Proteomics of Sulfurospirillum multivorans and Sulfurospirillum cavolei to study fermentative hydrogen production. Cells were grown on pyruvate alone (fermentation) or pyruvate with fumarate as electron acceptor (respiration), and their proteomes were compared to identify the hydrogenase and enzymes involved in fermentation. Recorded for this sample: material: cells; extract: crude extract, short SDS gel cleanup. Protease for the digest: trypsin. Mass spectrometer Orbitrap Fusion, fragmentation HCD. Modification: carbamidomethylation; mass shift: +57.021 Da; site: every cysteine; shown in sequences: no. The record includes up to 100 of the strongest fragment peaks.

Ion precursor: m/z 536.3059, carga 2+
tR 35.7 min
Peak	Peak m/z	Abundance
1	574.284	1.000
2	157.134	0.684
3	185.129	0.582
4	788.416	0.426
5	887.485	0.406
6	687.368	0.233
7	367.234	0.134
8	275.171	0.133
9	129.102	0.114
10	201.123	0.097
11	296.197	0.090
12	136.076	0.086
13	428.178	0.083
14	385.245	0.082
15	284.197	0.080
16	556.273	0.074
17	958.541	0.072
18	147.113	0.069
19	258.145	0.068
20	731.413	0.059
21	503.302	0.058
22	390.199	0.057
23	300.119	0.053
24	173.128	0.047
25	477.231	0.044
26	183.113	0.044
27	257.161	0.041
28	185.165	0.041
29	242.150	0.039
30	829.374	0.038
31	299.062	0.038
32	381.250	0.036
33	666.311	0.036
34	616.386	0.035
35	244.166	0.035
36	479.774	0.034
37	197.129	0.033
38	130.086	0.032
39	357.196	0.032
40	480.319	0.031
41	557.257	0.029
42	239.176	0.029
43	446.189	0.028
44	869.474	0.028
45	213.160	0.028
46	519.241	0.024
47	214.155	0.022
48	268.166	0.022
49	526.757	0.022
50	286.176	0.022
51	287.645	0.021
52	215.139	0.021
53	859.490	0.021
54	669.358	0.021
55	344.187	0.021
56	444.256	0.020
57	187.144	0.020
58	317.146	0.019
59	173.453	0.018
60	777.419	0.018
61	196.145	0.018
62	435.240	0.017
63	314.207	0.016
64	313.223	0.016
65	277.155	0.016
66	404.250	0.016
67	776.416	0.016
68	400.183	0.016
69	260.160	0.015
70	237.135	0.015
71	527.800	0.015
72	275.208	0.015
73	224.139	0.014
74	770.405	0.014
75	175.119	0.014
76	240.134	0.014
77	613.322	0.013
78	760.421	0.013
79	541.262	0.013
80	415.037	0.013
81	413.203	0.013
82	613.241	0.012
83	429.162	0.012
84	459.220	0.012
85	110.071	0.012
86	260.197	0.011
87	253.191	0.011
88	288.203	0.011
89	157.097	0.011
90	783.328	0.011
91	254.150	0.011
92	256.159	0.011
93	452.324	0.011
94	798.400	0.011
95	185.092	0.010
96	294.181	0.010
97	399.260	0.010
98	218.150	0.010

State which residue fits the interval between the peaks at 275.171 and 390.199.
The step is 115.028; aspartate (D) has residue mass 115.027 and matches it.

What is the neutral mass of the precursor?
Subtract 1.00728 from the m/z and multiply the result by 2: 1070.597 Da.

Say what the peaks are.
y(1) = 147.11; y(2) = 275.17; y(3) = 390.20; y(4) = 477.23; y(5) = 574.28; y(5)++ = 287.65; y(6) = 687.37; y(6)++ = 344.19; y(7) = 788.42; y(8) = 887.49; b(2) = 185.13; b(3) = 284.20; b(4) = 385.25; y(1)-H2O = 129.10; y(1)-NH3 = 130.09; y(2)-H2O = 257.16; y(2)-NH3 = 258.15; y(4)-H2O = 459.22; y(5)-H2O = 556.27; y(5)-NH3 = 557.26; y(6)-H2O = 669.36; y(7)-H2O = 770.41; y(8)-H2O = 869.47; y(8)-H2O++ = 435.24; b(4)-H2O = 367.23; b(5)-H2O = 480.32; a(2) = 157.13; internal PS-CO = 157.10; internal VT-CO = 173.13; internal VT-H2O = 183.11; internal PS = 185.09; internal IV-CO = 185.17; internal TL-CO = 187.14; internal TL-H2O = 197.13; internal VT = 201.12; internal IV = 213.16; internal TL = 215.14; internal IVT-H2O = 296.20; internal PSD = 300.12; internal IVT = 314.21; internal LPSD = 413.20; internal PSDQ = 428.18

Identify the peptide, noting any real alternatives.
AIVTLPSDQK
Est. probability: 99%
Another precursor seems to contribute: IAGVDLPMKK (2+, m/z 536.31): b(3) = 242.15; y(2) = 275.21; y(4) = 503.30; y(5) = 616.39; y(6) = 731.41; y(9) = 958.54